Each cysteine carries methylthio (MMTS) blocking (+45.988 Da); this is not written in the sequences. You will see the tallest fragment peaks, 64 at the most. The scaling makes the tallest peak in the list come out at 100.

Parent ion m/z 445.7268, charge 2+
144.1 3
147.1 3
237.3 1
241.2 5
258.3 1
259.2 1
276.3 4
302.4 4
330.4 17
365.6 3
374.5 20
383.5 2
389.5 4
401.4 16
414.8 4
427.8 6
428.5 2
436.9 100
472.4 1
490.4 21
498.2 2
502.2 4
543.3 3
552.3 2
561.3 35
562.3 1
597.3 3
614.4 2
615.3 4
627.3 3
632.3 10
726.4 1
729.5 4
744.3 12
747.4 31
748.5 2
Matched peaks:
mz,ion
147.1,y1 +K
276.3,y2 +E
490.4,y4 +TL
561.3,y5 +A
632.3,y6 +A
747.4,y7 +D
374.5,y7(2+)
144.1,b1 +[+42.0106]-T
330.4,b3 +DA
401.4,b4 +A
502.2,b5 +T
615.3,b6 +L
744.3,b7 +E
543.3,y5-H2O
729.5,y7-H2O
241.2,b2-H2O
597.3,b6-H2O
436.9,p-H2O(2+)
562.3,y5 M+1
748.5,y7 M+1
Top hit: [+42.0106]-TDAATLEK
Estimated confidence: secure
Close rivals: none
Elemental formula: C37H63N9O16; Theoretical neutral mass: 889.4393 Da; Precursor error: -0.3 ppm; Measured neutral mass: 889.439 Da; Order taken from the database: none

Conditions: organism=Bemisia tabaci. The sample: material: whole adult insects; medium: cotton seedlings. The protein sample was treated with trypsin for digestion. Source instrument: LTQ Orbitrap Velos. Fragment tolerance: 0.5 m/z.